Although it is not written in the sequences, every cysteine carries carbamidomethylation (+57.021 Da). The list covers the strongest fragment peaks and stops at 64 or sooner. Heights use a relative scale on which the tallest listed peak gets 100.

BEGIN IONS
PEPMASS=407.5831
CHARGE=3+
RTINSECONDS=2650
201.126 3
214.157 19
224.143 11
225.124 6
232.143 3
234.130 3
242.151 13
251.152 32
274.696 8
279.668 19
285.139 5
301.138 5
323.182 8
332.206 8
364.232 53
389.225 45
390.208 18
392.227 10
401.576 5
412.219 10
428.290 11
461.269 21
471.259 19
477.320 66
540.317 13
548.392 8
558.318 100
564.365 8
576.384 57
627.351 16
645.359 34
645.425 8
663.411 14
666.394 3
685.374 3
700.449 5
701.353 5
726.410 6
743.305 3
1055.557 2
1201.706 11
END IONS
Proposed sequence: LHILVSPTNVK (99%)
Modified residues: none
Chemical formula: C56H97N15O15
Precursor error: -1.1 ppm
Share of listed intensity explained: 66%
Bonds covered: 6 of 10
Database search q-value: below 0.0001
Precursor neutral mass: 1219.727 Da
Interpreted peaks: 558.318 is y5, 477.320 is b4, 576.384 is b5, 364.232 is b3, 645.359 is y6, 251.152 is b2, 461.269 is y4, 279.668 is y5 2+, 627.351 is y6-H2O, 663.411 is b6, 540.317 is y5-H2O, 412.219 is int. PTNV, 323.182 is y6 2+, 548.392 is a5, 726.410 is y7-H2O, 401.576 is precursor-H2O 3+

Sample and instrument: The specimen is from Oncorhynchus mykiss. Sample details: material: posterior intestinal mucosa; treatment: mock exposure (sterile tryptic soya broth); time: 3 days post exposure; extract: FASP tryptic digest. Proteolysis: trypsin. What were the spectra measured on? TripleTOF 5600.